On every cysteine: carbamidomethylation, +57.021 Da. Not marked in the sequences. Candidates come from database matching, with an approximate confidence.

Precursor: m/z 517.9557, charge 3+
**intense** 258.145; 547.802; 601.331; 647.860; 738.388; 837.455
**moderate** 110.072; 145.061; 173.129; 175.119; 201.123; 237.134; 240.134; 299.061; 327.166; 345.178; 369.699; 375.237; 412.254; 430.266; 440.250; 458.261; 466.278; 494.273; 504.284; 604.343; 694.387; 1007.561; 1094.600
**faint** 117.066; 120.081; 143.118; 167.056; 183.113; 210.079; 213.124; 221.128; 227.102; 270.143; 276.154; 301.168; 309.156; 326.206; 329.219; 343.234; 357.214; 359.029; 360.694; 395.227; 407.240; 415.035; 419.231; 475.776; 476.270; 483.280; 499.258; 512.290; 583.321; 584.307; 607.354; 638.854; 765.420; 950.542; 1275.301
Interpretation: SGLSLSGLVHPELSR, probability 99%
Modifications: none
Formula: C67H114N20O22
Calculated monoisotopic mass: 1550.8417 Da
Explained intensity: 86%
Backbone bonds with an ion: 12 of 14
Protein match: Very long-chain specific acyl-CoA dehydrogenase, mitochondrial (ACADVL, P49748)
Location: 517-531
Measured neutral mass: 1550.845 Da
Order not shown by the fragments: S1-G2, L13-S14
What each peak is: 110.072 [H immonium], 117.066 [a2], 145.061 [b2], 173.129 [LS-28 internal], 175.119 [y1], 183.113 [LS-18 internal], 201.123 [LS internal], 227.102 [PE internal], 237.134 [VH internal], 240.134 [b3-18], 258.145 [b3], 301.168 [y5^2], 327.166 [b4-18], 345.178 [b4], 357.214 [SGLV internal], 360.694 [y6-18^2], 369.699 [y6^2], 375.237 [y3], 407.240 [GLVH internal], 419.231 [y7^2], 430.266 [a5], 440.250 [b5-18], 458.261 [b5], 475.776 [y8^2], 476.270 [b10^2], 504.284 [y4], 547.802 [y10^2], 583.321 [y5-18], 584.307 [b7-18], 601.331 [y5], 604.343 [y11^2], 638.854 [y12-18^2], 647.860 [y12^2], 738.388 [y6], 837.455 [y7], 950.542 [y8], 1007.561 [y9], 1094.600 [y10]

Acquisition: The sample derives from Homo sapiens. The data were collected using HCD fragmentation.